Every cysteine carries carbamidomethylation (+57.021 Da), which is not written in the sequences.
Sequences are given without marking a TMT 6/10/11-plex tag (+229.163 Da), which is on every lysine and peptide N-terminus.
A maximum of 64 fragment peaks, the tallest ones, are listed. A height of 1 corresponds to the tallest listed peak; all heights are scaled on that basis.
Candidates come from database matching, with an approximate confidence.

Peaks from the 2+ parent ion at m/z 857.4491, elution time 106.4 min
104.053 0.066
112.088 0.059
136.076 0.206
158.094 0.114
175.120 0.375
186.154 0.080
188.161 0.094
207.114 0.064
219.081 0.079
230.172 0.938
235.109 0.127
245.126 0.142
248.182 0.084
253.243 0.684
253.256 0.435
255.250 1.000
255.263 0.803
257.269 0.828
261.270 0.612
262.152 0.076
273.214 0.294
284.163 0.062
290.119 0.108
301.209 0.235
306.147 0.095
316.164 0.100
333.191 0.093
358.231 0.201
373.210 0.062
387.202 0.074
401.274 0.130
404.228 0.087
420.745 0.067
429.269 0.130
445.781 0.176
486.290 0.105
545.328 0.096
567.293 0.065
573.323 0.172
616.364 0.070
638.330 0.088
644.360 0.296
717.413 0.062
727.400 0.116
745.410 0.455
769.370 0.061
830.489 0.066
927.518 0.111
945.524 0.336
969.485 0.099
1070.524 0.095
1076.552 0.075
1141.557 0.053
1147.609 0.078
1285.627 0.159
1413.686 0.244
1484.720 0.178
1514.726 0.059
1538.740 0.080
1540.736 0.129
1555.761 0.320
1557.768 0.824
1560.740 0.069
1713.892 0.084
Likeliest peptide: AGAGSATLSMAYAASR (confidence 99%)
Formula: C69[13C]4H121N20[15N]O24S; Calculated mass: 1712.8719 Da; Bond coverage: 14 of 15; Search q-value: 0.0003; From protein: Malate dehydrogenase (MGAL_10B042068, A0A8B6C2Y2); Protein positions: 246-261; Protein's organism: Mytilus galloprovincialis
Assignments: [(175.120, "y1+"), (262.152, "y2+"), (333.191, "y3+"), (404.228, "y4+"), (567.293, "y5+"), (638.330, "y6+"), (769.370, "y7+"), (969.485, "y9+"), (1285.627, "y13+"), (1413.686, "y15+"), (301.209, "b1+"), (358.231, "b2+"), (429.269, "b3+"), (486.290, "b4+"), (573.323, "b5+"), (644.360, "b6+"), (745.410, "b7+"), (945.524, "b9+"), (1147.609, "b11+"), (158.094, "y1-NH3+"), (245.126, "y2-NH3+"), (316.164, "y3-NH3+"), (387.202, "y4-NH3+"), (727.400, "b7-H2O+"), (927.518, "b9-H2O+"), (273.214, "a1+"), (401.274, "a3+"), (545.328, "a5+"), (616.364, "a6+"), (717.413, "a7+"), (1713.892, "parent+"), (290.119, "int(SMA)"), (306.147, "int(AYA)"), (373.210, "int(SATL)"), (104.053, "imm(M)"), (112.088, "imm(R-NH3)"), (136.076, "imm(Y)"), (230.172, "tag ion")]

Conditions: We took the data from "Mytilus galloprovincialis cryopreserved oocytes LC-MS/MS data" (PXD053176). This one is from Mytilus galloprovincialis. Sample details: material: oocytes; multiplexed conditions: seawater control, DMSO 1.5 M, ethylene glycol 1.5 M, each cryoprotectant with flash freezing or monitored slow freezing; fraction: 8. Digestion enzyme: trypsin. MS instrument: LTQ Orbitrap Elite.